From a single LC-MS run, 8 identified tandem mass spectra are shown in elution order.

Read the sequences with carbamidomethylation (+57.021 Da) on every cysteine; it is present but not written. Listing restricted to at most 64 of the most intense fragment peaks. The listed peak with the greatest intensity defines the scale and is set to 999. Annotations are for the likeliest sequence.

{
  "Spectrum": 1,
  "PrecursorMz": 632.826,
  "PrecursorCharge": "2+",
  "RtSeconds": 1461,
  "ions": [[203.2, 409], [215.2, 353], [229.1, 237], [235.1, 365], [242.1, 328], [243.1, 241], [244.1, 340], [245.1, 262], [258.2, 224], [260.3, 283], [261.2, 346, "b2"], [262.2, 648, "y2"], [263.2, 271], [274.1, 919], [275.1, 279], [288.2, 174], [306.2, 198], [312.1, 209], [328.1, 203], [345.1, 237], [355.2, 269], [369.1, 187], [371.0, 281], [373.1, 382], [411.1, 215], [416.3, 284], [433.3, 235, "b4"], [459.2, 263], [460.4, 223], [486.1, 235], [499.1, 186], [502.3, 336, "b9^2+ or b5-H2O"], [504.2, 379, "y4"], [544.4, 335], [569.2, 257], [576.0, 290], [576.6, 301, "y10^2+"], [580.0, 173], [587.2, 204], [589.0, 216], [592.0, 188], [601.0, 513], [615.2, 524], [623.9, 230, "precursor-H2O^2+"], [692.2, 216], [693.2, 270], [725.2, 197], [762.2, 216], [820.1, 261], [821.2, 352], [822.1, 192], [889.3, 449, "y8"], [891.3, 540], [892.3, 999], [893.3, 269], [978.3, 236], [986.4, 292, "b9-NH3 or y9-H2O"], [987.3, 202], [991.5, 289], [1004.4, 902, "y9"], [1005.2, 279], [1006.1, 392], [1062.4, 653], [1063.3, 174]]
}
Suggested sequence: IM[+15.9949]DGSIKLEDK (0.98)

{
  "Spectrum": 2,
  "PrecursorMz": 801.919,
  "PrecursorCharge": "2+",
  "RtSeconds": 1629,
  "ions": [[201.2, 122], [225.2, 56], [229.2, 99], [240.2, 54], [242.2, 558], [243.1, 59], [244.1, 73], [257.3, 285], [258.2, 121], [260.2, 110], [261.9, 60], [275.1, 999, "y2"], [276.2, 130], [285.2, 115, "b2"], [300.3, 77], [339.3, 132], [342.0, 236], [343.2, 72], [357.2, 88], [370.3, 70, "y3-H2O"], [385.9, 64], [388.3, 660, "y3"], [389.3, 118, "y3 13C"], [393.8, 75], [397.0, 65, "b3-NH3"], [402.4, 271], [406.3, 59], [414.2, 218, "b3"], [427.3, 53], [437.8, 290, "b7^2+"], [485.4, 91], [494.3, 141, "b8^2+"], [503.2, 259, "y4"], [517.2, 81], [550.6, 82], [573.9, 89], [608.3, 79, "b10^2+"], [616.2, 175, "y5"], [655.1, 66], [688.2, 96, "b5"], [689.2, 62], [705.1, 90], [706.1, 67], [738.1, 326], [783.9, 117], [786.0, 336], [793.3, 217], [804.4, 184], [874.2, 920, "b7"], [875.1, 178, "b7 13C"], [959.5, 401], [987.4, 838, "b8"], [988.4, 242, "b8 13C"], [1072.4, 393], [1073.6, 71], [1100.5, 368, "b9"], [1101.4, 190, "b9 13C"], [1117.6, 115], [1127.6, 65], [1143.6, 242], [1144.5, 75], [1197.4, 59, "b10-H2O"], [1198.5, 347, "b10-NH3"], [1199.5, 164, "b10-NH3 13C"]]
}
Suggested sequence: RQECNDALLDLKK (0.99)

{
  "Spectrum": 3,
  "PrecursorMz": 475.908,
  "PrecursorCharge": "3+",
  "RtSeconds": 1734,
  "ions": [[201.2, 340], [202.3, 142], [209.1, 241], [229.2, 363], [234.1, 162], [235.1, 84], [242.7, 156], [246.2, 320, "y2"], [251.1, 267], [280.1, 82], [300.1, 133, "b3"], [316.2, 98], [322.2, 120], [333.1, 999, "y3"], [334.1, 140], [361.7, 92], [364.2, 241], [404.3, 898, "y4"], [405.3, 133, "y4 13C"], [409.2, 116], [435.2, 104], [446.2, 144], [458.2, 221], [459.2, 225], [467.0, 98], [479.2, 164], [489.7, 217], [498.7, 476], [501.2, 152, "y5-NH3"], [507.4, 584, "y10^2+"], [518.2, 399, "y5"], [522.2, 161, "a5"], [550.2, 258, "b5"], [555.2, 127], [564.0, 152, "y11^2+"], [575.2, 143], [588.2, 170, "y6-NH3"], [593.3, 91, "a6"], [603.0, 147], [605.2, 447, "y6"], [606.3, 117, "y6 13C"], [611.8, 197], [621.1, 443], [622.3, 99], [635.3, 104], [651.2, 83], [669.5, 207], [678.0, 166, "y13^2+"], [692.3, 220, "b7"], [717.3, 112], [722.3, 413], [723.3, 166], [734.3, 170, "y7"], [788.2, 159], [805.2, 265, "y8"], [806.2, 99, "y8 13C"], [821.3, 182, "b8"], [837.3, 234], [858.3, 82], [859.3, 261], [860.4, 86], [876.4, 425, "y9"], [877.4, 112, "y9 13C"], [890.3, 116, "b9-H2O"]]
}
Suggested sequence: ADLLHAAESNASAR (0.99)

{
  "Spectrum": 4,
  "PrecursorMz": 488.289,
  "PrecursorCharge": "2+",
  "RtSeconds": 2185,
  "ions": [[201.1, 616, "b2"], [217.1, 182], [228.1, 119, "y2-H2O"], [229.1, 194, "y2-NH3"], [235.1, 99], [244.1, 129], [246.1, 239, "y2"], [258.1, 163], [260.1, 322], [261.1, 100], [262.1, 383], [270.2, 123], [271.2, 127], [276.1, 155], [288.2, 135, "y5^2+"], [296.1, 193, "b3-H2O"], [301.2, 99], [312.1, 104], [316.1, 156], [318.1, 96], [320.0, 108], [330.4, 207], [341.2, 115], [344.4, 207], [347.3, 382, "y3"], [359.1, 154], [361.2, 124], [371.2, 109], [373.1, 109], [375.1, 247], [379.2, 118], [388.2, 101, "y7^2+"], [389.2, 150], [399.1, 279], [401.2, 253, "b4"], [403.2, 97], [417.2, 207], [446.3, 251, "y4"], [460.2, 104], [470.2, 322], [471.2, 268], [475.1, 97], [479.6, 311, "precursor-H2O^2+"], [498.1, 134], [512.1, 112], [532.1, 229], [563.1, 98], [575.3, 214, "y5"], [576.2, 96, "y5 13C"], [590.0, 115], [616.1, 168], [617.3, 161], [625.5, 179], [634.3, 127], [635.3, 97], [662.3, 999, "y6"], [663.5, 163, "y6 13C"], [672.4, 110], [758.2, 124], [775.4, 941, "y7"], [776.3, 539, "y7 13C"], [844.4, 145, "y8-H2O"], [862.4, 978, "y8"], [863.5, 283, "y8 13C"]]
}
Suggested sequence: LSLSEVTVK (0.99)

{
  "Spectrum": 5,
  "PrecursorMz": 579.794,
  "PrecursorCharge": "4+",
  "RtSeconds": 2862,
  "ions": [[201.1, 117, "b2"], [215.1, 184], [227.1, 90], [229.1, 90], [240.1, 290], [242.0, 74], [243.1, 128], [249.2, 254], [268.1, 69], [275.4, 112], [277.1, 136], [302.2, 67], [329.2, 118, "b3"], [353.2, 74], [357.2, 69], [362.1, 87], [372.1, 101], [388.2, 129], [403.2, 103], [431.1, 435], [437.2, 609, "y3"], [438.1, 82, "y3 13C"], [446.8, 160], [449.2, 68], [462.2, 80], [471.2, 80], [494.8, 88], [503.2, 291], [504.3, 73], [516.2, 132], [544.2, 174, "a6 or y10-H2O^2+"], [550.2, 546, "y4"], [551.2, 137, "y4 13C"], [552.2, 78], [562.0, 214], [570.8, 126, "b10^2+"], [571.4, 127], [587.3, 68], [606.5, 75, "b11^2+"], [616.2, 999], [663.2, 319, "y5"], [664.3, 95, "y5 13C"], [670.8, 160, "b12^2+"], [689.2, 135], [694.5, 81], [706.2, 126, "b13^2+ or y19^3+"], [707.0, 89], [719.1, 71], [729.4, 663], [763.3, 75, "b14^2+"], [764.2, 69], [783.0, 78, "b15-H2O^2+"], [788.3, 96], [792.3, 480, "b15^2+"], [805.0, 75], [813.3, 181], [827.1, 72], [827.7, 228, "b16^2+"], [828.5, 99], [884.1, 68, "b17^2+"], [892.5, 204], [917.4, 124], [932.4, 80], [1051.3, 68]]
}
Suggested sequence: SIQVGSHFHFAEANGALLFDR (0.99)

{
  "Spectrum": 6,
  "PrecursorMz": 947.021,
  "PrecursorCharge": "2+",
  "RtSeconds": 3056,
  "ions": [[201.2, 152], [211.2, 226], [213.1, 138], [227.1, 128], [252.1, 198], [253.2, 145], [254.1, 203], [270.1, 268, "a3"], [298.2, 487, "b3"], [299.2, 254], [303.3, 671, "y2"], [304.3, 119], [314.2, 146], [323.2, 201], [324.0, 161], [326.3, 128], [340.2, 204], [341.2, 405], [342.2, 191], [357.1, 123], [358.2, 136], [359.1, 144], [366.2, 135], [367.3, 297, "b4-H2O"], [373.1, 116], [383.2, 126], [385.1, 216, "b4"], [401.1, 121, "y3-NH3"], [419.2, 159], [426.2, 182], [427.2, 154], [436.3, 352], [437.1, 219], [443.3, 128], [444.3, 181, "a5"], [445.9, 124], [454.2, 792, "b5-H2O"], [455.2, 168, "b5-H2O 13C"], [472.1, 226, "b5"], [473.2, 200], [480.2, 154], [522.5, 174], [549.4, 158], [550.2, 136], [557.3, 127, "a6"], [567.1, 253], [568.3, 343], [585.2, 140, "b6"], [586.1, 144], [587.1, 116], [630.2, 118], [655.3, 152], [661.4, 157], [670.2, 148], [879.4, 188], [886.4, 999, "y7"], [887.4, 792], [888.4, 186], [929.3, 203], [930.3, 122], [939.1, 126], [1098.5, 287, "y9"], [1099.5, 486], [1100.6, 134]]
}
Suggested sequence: ALLSSIPIPDPELEDKR (0.90)

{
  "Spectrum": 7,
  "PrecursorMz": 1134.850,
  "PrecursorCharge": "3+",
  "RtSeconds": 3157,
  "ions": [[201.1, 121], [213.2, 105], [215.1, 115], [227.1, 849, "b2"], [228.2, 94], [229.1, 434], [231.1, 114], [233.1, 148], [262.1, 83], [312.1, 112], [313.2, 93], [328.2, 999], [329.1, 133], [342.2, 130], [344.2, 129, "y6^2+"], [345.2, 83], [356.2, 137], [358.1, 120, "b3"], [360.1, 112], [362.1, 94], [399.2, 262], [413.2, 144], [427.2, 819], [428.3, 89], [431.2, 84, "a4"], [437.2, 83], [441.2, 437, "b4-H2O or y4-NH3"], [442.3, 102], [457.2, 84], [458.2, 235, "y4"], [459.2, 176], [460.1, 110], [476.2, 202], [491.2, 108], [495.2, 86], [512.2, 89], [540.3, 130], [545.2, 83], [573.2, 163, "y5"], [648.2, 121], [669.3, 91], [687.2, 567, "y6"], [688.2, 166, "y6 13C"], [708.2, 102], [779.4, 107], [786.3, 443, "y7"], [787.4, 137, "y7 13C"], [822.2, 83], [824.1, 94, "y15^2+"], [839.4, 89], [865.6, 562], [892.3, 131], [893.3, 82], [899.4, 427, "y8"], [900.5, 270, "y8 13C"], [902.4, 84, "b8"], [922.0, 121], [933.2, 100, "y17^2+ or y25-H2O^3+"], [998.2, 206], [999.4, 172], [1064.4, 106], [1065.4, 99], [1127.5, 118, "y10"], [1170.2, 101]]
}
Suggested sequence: LIMTEEANYCIAEAFNSGCTEVLVNDSHSK (0.90)

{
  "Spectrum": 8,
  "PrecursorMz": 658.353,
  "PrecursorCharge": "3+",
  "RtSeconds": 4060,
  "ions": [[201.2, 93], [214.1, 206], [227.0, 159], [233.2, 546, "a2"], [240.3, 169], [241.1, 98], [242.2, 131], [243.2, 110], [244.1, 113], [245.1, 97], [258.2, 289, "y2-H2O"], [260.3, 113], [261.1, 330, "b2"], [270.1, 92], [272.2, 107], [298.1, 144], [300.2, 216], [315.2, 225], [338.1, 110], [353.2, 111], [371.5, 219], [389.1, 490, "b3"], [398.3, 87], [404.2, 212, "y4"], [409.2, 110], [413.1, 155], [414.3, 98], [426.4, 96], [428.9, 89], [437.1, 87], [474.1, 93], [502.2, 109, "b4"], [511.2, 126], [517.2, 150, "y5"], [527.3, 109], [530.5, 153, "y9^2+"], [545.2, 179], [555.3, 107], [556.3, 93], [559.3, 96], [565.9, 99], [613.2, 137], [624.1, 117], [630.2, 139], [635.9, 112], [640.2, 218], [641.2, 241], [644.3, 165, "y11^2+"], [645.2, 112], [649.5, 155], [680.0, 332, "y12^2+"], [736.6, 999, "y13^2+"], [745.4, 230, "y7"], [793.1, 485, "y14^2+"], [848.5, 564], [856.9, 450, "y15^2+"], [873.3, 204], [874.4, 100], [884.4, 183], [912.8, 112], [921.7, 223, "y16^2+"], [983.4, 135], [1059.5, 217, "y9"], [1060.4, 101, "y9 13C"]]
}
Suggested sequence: MEQILADIWKEVLGAEK (0.99)

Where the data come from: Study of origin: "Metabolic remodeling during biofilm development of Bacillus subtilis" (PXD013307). The material is from Bacillus subtilis subsp. subtilis NCIB 3610 = ATCC 6051 = DSM 10. Sample conditions: strain: NCIB 3610; material: pellicle biofilm cells; time: 32 h. enzyme=trypsin. Precursor fragmentation: HCD. Fragment m/z values are accurate only to about 0.5.